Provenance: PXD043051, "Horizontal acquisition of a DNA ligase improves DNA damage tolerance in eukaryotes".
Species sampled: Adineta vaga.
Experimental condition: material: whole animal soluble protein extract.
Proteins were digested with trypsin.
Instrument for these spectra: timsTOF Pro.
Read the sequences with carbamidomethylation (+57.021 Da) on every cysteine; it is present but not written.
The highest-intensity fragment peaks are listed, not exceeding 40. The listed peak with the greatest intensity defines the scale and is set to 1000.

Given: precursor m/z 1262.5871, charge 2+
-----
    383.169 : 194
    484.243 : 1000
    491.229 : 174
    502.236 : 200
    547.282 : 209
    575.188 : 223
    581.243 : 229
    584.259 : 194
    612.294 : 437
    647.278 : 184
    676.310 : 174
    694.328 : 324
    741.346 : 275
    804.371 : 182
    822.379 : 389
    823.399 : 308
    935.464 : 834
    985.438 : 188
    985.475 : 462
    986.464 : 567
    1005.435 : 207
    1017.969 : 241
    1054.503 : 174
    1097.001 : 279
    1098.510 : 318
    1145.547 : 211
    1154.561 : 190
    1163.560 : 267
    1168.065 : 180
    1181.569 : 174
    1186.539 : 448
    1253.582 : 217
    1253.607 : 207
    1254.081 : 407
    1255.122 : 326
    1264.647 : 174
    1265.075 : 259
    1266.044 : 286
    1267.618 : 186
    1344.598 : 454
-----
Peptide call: SMISAGFQLSSASANSPFEQYSSK - very strong
PTMs: none | Chemical formula: C109H166N28O39S | Theoretical neutral mass: 2523.1588 Da | Error: +0.3 ppm | Backbone bonds with an ion: 12 of 23 | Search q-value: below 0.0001 | Observed mass: 2523.160 Da | Residues the ladder does not order: S1-I3, S4-A5, G6-F7, S10-A12, N15-S16, P17-F18, Y21-K24
Marked peaks: 484.243 y4; 612.294 y5; 676.310 b7-18; 694.328 b7; 741.346 y6; 804.371 b8-18; 822.379 b8; 935.464 b9; 985.475 y8; 1017.969 y19(2+); 1054.503 y9-18; 1097.001 y21(2+); 1163.560 b12-17; 1186.539 y10; 1253.582 prec-18(2+); 1254.081 prec-17(2+); 1267.618 b13; 1344.598 y12